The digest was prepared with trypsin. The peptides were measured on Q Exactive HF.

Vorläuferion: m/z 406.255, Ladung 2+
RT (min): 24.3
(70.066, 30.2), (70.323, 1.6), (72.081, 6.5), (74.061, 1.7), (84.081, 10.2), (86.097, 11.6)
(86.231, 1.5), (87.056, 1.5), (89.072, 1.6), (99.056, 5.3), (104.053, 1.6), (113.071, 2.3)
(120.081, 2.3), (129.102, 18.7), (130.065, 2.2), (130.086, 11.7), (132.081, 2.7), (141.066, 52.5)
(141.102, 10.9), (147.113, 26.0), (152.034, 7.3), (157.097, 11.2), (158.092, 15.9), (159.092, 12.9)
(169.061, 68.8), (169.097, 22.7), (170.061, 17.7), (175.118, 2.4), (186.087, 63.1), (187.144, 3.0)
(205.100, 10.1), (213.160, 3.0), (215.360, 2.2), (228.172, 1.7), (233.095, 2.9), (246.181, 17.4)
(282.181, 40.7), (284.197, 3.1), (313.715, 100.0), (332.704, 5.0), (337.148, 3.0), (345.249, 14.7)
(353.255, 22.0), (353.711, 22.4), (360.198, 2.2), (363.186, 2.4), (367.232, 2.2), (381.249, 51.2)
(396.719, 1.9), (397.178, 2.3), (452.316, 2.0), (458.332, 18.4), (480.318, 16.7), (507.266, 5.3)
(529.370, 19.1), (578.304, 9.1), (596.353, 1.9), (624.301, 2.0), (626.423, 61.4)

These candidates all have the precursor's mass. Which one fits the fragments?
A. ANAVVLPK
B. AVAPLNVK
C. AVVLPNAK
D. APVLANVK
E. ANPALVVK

Answer: E, ANPALVVK.

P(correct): 99%
Ions assigned:
- 70.066: P immonium
- 72.081: V immonium
- 84.081: K-NH3 immonium
- 86.097: L/I immonium
- 87.056: N immonium
- 129.102: y_1-H2O
- 130.086: y_1-NH3
- 141.102: internal-PA-CO
- 147.113: y_1
- 158.092: a_2
- 169.061: b_2-NH3
- 169.097: internal-PA
- 186.087: b_2
- 213.160: internal-LV
- 228.172: y_2-H2O
- 246.181: y_2
- 282.181: internal-PAL
- 284.197: internal-ALV
- 313.715: y_6++
- 337.148: b_4-NH3
- 345.249: y_3
- 381.249: internal-PALV
- 458.332: y_4
- 480.318: internal-PALVV
- 529.370: y_5
- 626.423: y_6